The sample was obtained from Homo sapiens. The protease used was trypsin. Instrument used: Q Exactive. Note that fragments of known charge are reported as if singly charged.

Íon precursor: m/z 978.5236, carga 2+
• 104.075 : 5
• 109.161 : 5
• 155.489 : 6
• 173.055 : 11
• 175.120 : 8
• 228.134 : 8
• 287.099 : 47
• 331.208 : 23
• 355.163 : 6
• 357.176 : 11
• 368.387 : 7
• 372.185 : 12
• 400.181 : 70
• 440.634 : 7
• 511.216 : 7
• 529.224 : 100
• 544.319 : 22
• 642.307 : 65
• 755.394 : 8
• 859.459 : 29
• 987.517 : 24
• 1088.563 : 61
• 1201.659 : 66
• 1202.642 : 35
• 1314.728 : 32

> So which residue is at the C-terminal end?
R, that is, arginine.

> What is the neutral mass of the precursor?
Result 1955.033 Da; calc: (m/z − 1.00728) × 2.

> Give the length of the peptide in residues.
17 residues.

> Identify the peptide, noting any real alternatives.
(carb)-ENLELILTQSVENVGVR (prob. 0.90)

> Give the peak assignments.
173.06 → b(1)
175.12 → y(1)
228.13 → int NL
287.10 → b(2)
331.21 → y(3)
357.18 → int NLE
372.19 → a(3)
400.18 → b(3)
511.22 → b(4)-H2O
529.22 → b(4)
544.32 → y(5)
642.31 → b(5)
755.39 → b(6)
859.46 → y(8)
987.52 → y(9)
1088.56 → y(10)
1201.66 → y(11)
1314.73 → y(12)

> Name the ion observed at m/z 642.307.
It is b(5) at m/z 642.307: the first 5 residues (ENLEL), charge 1+.

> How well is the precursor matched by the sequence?
Calculated m/z 978.5235 implies an error of +0.1 ppm.

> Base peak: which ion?
The peak at m/z 529.224 is the ion b(4), which here means the first 4 residues (ENLE), charge 1+.

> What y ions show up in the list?
y1, y3, y5, y8, y9, y10, y11 and y12.